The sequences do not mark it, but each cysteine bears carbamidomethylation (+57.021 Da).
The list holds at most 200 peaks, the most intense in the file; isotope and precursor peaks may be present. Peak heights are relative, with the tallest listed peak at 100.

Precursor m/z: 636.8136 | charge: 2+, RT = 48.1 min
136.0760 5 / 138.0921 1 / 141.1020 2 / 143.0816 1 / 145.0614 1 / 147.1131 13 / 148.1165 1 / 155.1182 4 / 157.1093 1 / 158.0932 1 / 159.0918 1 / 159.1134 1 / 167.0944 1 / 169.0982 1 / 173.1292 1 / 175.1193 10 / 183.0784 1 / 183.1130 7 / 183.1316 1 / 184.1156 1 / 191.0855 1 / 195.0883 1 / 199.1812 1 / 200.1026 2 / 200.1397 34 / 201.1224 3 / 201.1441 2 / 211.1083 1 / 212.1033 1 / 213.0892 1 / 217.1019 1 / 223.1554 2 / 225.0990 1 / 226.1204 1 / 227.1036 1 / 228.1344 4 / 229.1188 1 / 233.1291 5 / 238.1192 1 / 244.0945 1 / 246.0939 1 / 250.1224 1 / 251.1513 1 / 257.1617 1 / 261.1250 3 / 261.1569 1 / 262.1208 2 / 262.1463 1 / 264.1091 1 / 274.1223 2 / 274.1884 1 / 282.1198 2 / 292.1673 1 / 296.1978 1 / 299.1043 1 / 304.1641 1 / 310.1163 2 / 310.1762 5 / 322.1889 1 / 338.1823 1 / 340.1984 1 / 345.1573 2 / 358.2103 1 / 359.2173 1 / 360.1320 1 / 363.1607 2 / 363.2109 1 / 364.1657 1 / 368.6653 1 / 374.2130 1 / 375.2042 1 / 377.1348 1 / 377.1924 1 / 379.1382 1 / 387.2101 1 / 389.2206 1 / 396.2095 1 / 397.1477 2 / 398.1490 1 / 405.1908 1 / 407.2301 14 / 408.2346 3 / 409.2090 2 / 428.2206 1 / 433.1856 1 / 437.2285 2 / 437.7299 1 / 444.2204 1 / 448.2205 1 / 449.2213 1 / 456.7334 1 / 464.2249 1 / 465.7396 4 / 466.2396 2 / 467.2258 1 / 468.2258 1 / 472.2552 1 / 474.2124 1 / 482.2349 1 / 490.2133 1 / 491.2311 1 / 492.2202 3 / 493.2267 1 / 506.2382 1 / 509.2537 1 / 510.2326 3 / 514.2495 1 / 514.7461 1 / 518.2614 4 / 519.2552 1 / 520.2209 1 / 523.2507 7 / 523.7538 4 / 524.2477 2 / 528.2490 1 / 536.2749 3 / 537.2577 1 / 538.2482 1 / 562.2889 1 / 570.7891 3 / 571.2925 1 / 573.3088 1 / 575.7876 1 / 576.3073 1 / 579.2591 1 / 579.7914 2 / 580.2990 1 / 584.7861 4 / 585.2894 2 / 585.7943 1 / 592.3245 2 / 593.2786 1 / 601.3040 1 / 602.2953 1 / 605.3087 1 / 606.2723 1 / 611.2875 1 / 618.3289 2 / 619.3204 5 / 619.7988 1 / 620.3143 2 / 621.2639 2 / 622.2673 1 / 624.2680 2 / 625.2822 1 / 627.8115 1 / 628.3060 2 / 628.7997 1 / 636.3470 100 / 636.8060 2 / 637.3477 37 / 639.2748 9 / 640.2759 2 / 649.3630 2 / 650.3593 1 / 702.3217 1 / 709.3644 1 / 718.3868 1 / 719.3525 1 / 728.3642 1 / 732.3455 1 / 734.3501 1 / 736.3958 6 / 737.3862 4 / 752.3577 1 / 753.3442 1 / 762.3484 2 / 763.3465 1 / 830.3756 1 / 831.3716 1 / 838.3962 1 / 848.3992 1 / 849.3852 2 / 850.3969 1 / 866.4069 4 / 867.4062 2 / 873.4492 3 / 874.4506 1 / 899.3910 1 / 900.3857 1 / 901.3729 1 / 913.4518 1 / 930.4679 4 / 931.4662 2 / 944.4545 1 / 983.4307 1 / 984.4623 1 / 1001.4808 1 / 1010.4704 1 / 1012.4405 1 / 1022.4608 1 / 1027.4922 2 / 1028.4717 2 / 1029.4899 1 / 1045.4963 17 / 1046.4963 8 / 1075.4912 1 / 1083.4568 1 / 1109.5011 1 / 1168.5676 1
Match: NLN(+0.98)GHSIEPYK
Probability correct: 0.99
Formula: C56H85N15O19
Monoisotopic mass: 1271.6146 Da
Precursor error: -1.5 ppm
Intensity explained: 43%
Bond coverage: 10 of 10
Species: Bombyx mori
What each peak is:
136.08,immonium Y
147.11,y1
148.12,y1 isotope
167.09,int(GH-CO)
173.13,int(SI-CO)
183.11,int(SI-H2O)
184.12,int(SI-H2O) isotope
195.09,int(GH)
200.14,a2
201.12,int(SI)
201.14,a2 isotope
211.11,b2-NH3
225.10,int(HS)
227.10,int(EP)
228.13,b2
229.12,int(LN(+0.98))
233.13,int(PY-CO)
261.13,int(PY)
264.11,int(GHS-H2O)
282.12,int(GHS)
292.17,y2-H2O
310.12,int(N(+0.98)GH)
310.18,y2
338.18,int(HSI)
389.22,y3-H2O
397.15,int(N(+0.98)GHS)
398.15,int(N(+0.98)GHS) isotope
407.23,y3
408.23,y3 isotope
428.22,y7-H2O++
437.23,y7++
437.73,y7++ isotope
456.73,y8-H2O++
465.74,y8++
466.24,y8++ isotope
467.23,int(HSIE)
468.23,int(HSIE) isotope
482.23,b9++
514.25,y9-H2O++
514.75,y9-H2O++ isotope
518.26,y4-H2O
519.26,y4-NH3
520.22,b5-NH3
523.25,y9++
523.75,y9++ isotope
536.27,y4
570.79,y10-H2O++
571.29,y10-H2O++ isotope
579.79,y10++
606.27,b6-H2O
624.27,b6
627.81,precursor-H2O++
628.31,precursor-NH3++
649.36,y5
718.39,y6-H2O
719.35,b7-H2O
736.40,y6
848.40,b8-H2O
849.39,b8-NH3
866.41,b8
867.41,b8 isotope
873.45,y7
874.45,y7 isotope
913.45,y8-NH3
930.47,y8
931.47,y8 isotope
1027.49,y9-H2O
1028.47,y9-NH3
1045.50,y9
1046.50,y9 isotope
1109.50,b10-NH3

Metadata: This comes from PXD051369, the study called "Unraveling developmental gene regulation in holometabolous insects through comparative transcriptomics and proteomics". The sample is from Bombyx mori. The sample: material: whole animal; time: egg, freshly laid (white); stage: egg. For digestion, trypsin was used. Which instrument and fragmentation? Orbitrap Exploris 480 and HCD.